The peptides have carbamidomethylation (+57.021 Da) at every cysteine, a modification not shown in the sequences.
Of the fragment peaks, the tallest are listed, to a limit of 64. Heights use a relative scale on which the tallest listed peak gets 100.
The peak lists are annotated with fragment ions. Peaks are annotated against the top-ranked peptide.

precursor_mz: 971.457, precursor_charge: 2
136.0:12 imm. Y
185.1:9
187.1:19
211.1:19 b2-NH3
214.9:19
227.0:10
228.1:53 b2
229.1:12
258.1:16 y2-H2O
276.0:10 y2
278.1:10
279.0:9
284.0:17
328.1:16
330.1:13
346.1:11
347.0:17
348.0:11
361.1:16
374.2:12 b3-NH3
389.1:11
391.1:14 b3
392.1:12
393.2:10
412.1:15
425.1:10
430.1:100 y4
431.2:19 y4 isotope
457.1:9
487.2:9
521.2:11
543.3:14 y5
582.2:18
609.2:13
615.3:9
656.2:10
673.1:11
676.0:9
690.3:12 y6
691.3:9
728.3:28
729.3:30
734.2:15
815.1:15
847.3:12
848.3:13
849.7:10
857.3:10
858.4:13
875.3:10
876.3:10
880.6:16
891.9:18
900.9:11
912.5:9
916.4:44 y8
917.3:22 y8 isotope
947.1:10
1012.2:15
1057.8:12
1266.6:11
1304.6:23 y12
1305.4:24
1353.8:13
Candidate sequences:
#1 INYSCPSGFPEFLPGEK (prob. 0.99)
Modifications: only the fixed ones; Matched intensity: 36%; Backbone bonds with an ion: 8 of 16; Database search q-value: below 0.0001; Taxon: Trichodesmium erythraeum; Measured neutral mass: 1940.899 Da; Order not shown by the fragments: I1-N2, S4-C5, P6-F9, P10-E11, P14-G15, E16-K17

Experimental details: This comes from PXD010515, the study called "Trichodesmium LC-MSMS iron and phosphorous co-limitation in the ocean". Taxon: Trichodesmium erythraeum IMS101. The sample: strain: IMS101. enzyme=trypsin. The data come from Orbitrap Fusion. The fragment scans are low resolution (about ±0.5 m/z).